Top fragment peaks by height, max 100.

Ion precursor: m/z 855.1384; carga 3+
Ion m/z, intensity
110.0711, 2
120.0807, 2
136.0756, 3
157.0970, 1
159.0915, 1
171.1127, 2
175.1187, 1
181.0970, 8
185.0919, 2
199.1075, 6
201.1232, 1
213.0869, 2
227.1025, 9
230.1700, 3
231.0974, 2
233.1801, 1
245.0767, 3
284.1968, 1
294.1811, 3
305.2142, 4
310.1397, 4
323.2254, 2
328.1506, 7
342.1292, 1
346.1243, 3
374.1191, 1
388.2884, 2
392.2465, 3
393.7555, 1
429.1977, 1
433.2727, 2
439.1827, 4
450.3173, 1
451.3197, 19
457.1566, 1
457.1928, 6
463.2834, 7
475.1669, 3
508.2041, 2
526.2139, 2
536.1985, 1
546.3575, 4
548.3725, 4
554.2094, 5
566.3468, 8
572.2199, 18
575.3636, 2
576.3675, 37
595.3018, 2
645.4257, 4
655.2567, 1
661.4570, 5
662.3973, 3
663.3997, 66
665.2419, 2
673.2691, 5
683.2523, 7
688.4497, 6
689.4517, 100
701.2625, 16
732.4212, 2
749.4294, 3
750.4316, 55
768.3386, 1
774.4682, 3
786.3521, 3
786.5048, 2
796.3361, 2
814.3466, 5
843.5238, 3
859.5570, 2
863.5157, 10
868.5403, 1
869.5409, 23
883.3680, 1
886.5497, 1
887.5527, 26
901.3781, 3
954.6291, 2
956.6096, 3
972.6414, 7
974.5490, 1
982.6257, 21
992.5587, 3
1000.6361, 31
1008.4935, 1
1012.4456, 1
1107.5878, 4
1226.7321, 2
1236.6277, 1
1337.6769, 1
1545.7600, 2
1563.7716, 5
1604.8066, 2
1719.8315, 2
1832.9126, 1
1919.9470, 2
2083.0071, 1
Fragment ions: 451.32 is y(1) +K(tmtpro), 566.35 is y(2) +D, 663.40 is y(3) +P, 750.43 is y(4) +S, 863.52 is y(5) +I, 992.56 is y(6) +E, 1107.59 is y(7) +D, 1236.63 is y(8) +E, 1337.68 is y(9) +T, 1563.77 is y(11) +PE, 392.25 is b(1) +(tmtpro)-S, 463.28 is b(2) +A, 576.37 is b(3) +L, 689.45 is b(4) +L, 786.50 is b(5) +P, 887.55 is b(6) +T, 1000.64 is b(7) +I, 1226.73 is b(9) +PE, 732.42 is y(4)-H2O, 974.55 is y(6)-H2O, 1545.76 is y(11)-H2O, 869.54 is b(6)-H2O, 982.63 is b(7)-H2O, 548.37 is a(3), 661.46 is a(4), 859.56 is a(6), 972.64 is a(7), 157.10 is int(SP-CO), 171.11 is int(PT-CO), 181.10 is int(PT-H2O), 185.09 is int(SP), 199.11 is int(PT), 201.12 is int(IS), 213.09 is int(PD), 227.10 is int(PE), 231.10 is int(ET), 245.08 is int(ED), 310.14 is int(PET-H2O), 328.15 is int(PET), 346.12 is int(TED), 374.12 is int(EDE), 457.19 is int(PETE), 475.17 is int(ETED), 572.22 is int(PETED), 701.26 is int(PETEDE), 305.21 is whole tag
Proposed peptide: (tmtpro)-SALLPTIPETEDEISPDK(tmtpro)
Reliability: 99%
Competing matches: none in contention
Molecular formula: C101[13C]14H189N21[15N]4O39
Error: +0.3 ppm
Matched intensity: 82%
Backbone bonds with an ion: 16 of 17
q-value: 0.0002
Taxon: Rattus norvegicus
Neutral mass: 2562.393 Da

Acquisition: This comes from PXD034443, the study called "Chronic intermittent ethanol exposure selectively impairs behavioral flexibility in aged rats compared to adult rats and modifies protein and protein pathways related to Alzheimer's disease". Taxonomy: Rattus norvegicus. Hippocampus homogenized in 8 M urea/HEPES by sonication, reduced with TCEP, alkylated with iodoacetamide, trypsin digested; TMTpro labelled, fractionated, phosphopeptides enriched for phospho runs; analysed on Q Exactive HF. The proteins underwent trypsin digestion. Acquisition instrument: Q Exactive HF.